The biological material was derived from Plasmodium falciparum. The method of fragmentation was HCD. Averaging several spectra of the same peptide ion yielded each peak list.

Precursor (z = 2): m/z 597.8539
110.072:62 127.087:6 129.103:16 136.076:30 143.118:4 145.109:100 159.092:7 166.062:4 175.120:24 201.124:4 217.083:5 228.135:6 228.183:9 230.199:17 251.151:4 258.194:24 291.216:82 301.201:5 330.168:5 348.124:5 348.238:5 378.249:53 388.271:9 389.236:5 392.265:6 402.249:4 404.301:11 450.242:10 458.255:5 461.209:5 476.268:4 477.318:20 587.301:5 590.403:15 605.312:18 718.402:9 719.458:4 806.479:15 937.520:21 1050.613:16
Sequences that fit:
1. [iTRAQ4plex]-IMSELVSK[iTRAQ4plex] - high, 99%
PTMs: an iTRAQ 4-plex tag on the N-terminus and an iTRAQ 4-plex tag on K8
Formula: C47[13C]6H95N11[15N]2O15S
Calculated monoisotopic mass: 1193.6933 Da
Bond coverage: 7 of 7
Assignments: y1 (291.22) | y2 (378.25) | y3 (477.32) | y4 (590.40) | y6 (806.48) | y7 (937.52) | b1 (258.19) | b2 (389.24) | b3 (476.27) | b4 (605.31) | b5 (718.40) | b3-H2O (458.26) | b4-H2O (587.30) | a1 (230.20) | internal SE (217.08) | internal SEL (330.17) | internal MSE (348.12) | internal MSEL (461.21) | tag ion (145.11)